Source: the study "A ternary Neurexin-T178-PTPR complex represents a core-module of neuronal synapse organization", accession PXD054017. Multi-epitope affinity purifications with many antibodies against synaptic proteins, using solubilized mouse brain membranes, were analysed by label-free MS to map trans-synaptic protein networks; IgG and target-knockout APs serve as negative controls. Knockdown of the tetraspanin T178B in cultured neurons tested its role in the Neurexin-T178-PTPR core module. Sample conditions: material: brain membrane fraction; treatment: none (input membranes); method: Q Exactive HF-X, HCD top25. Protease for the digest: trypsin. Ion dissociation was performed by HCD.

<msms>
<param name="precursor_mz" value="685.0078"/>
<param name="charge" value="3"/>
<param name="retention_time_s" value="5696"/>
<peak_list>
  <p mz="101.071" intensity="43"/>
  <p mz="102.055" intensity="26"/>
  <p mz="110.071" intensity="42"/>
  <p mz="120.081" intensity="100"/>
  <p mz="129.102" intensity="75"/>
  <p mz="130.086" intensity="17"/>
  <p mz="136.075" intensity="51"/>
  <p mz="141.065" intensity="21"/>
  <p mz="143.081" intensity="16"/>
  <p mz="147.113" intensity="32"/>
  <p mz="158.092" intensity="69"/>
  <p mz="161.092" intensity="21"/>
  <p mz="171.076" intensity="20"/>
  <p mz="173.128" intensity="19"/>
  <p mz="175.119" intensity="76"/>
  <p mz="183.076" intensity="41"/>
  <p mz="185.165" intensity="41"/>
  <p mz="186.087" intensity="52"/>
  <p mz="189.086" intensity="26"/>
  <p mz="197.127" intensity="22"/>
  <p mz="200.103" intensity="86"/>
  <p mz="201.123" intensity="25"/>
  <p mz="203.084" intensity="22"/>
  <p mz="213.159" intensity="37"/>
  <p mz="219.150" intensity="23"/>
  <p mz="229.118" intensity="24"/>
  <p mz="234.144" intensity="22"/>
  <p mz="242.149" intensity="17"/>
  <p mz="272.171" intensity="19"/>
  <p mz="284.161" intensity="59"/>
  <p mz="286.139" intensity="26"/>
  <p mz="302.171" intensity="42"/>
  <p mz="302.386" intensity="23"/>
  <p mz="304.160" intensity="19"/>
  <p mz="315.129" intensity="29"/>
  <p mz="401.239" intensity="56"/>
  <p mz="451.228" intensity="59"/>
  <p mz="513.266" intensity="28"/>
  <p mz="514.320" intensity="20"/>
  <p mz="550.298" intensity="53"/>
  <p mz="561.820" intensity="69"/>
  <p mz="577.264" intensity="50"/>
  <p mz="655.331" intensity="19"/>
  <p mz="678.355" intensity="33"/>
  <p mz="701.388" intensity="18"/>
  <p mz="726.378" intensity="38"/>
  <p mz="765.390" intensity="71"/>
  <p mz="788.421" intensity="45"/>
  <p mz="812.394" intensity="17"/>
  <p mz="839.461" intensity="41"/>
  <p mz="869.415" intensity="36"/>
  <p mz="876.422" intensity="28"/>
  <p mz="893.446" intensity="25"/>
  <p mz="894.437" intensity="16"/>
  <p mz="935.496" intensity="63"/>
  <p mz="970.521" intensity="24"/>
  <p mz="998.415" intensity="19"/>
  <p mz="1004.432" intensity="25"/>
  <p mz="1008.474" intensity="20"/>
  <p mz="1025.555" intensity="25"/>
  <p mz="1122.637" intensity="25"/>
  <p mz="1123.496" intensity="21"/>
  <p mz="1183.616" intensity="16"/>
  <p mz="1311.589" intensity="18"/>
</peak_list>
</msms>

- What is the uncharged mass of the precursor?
  Evaluating 3 × (m/z − 1.00728) gives 2052.002 Da.

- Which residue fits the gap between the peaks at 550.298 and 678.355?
  The observed gap, 128.057, agrees with the residue mass of glutamine (Q), 128.059.

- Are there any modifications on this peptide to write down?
  No modification to report.

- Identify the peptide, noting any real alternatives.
  1) TSLVIVESTDDQSQVFER [secure, 99%]

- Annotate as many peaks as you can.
  101.071 [imm. Q], 102.055 [imm. E], 120.081 [imm. F], 158.092 [y(1)-NH3], 161.092 [a(2)], 171.076 [b(2)-H2O], 175.119 [y(1)], 189.086 [b(2)], 284.161 [b(3)-H2O], 302.171 [b(3)], 304.160 [y(2)], 401.239 [b(4)], 451.228 [y(3)], 514.320 [b(5)], 550.298 [y(4)], 678.355 [y(5)], 765.390 [y(6)], 876.422 [y(15)^2], 893.446 [y(7)], 894.437 [y(7) isotope], 1008.474 [y(8)], 1123.496 [y(9)], 1311.589 [y(11)]
Likely also present: AQIQQFHSQIAAQTSASVLAEELHK (4+, m/z 684.61): 147.113 [y(1)], 200.103 [b(2)], 655.331 [y(5)], 726.378 [y(6)], 839.461 [y(7)], 1025.555 [y(9)], 1183.616 [y(11)]